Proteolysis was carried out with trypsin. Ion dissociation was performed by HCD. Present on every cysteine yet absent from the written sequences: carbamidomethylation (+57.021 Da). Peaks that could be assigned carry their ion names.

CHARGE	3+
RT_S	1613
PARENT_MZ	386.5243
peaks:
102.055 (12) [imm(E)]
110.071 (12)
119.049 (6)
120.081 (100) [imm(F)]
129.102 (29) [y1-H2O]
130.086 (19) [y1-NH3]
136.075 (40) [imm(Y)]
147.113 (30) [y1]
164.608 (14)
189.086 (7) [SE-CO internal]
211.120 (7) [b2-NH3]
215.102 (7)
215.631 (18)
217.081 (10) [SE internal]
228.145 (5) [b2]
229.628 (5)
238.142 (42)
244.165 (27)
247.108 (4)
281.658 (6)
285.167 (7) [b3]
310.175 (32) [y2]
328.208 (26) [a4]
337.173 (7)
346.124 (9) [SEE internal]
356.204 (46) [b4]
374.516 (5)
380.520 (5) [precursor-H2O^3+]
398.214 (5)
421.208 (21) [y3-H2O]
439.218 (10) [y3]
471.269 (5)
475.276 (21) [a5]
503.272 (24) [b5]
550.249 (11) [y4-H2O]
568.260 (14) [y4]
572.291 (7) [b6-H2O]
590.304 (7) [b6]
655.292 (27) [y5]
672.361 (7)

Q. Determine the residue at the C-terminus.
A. The residue is lysine (K).

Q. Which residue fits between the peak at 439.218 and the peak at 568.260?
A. Gap 129.042: glutamate (E), residue mass 129.043.

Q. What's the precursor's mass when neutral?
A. Multiplying (m/z − 1.00728) by 3 gives a neutral mass of 1156.551 Da.

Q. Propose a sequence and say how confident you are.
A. ARGAFSEEYK
How sure: 99%
Alternatives: none